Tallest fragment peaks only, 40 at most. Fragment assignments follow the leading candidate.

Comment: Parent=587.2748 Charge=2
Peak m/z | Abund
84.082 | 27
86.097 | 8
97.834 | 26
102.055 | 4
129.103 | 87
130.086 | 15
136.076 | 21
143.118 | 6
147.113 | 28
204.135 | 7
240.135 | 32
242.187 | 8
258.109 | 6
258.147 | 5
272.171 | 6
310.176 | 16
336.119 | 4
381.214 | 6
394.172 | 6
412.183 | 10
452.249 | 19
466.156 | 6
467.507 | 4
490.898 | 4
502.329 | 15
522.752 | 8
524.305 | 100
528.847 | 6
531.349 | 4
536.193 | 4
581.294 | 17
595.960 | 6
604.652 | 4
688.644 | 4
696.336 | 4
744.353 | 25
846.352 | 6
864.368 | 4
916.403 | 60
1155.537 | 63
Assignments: y1 (147.113), y2 (310.176), y3 (381.214), y4 (452.249), y5 (581.294), y6 (744.353), y7 (916.403), y8^2 (522.752), b2 (258.147), b7 (864.368), y1-H2O (129.103), y1-NH3 (130.086), b2-H2O (240.135), b3-H2O (412.183), b7-H2O (846.352), a1 (102.055), K-NH3 immonium (84.082), Y immonium (136.076)
Assignment: EKD(cam)YEAAYK (fairly confident, 90%)
Formula: C52H76N12O19
Monoisotopic mass: 1172.5350 Da
Mass error: +0.1 ppm
Bond coverage: 8 of 8
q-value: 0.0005
Precursor neutral mass: 1172.535 Da

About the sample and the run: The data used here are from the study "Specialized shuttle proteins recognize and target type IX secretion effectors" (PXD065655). Sample from Flavobacterium johnsoniae. Sample details: strain: CJ1827 (streptomycin-resistant derivative of ATCC 17061); material: cell lysate; medium: Casitone Yeast Extract (CYE); extract: anti-GFP co-immunoprecipitation after DSSO cross-linking. The digesting enzyme was trypsin. Analysis was carried out on Q Exactive Plus. Processing: isotope clusters collapsed and converted to charge 1; other peaks left as measured.